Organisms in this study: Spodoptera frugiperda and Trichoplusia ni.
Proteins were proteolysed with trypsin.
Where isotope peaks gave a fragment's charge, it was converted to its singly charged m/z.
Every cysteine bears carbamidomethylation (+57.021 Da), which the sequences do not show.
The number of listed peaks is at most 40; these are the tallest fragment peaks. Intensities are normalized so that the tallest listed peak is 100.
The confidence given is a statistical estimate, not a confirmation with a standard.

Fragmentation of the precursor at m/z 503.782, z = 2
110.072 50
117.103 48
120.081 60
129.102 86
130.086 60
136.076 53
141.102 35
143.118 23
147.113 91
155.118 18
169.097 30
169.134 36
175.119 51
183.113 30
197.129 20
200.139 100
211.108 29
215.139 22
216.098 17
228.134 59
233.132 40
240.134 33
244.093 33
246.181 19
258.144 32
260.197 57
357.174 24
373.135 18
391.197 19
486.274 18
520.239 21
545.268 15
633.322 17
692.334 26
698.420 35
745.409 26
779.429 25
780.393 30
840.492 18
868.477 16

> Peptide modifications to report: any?
No modification to report.

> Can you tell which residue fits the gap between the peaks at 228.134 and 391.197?
With a residue mass of 163.063, tyrosine (Y) matches the gap of 163.063.

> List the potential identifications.
VQYLNEIK [very likely, 95%]

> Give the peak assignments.
  129.102 y1-H2O
  130.086 y1-NH3
  136.076 imm Y
  147.113 y1
  200.139 a2
  211.108 b2-NH3
  228.134 b2
  260.197 y2
  357.174 int(LNE)
  391.197 b3
  486.274 b4-H2O
  520.239 int(YLNE)
  779.429 y6

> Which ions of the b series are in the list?
b2 and b3.